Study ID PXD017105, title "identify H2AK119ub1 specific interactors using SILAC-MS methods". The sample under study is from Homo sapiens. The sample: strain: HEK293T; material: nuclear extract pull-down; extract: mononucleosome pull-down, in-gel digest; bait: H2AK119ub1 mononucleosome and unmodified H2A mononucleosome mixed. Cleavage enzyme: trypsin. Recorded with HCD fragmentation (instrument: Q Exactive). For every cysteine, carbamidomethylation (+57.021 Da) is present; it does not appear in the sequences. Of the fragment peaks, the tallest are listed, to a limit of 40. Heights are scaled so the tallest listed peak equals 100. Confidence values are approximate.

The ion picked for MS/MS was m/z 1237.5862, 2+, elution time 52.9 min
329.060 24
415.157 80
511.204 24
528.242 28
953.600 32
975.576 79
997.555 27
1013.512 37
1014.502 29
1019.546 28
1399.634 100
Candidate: DNQGILYEAAPTSTLTCDSGPQK[+8.0142] (low, 60%)
Measured neutral mass: 2473.158 Da
Fragment ions:
ion	m/z
b4	415.16
b5-NH3	511.20
b5	528.24
y13	1399.63